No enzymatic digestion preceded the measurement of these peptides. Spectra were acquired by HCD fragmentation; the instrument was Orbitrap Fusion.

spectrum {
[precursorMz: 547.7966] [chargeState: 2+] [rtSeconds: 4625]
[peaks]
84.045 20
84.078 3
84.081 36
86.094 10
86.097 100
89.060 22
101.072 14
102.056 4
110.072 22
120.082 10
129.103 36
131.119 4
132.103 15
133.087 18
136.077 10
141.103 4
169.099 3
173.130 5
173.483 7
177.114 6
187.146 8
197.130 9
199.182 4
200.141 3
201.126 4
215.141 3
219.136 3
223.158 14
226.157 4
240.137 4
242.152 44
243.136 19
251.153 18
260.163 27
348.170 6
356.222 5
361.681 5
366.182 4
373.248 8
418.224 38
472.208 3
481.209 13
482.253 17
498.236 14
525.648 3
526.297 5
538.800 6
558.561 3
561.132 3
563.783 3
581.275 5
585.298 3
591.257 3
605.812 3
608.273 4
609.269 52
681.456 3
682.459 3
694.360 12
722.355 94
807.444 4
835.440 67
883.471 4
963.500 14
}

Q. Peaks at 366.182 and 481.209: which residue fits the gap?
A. The observed gap, 115.027, agrees with the residue mass of aspartate (D), 115.027.

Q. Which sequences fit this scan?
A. HLDDQILQL, 99%

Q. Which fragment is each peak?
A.
ion	m/z
y1	132.103
y2	260.163
y3	373.248
b2	251.153
b3	366.182
b4	481.209
b5	609.269
b6	722.355
b6(2+)	361.681
b7	835.440
b7(2+)	418.224
b8	963.500
b8(2+)	482.253
y2-H2O	242.152
y2-NH3	243.136
y3-NH3	356.222
b3-H2O	348.170
b5-H2O	591.257
a2	223.158
a5	581.275
a6	694.360
a7	807.444
precursor-H2O(2+)	538.800
int LDDQ	472.208
imm(Q-NH3)	84.045
imm(L/I)	86.097
imm(Q)	101.072
imm(H)	110.072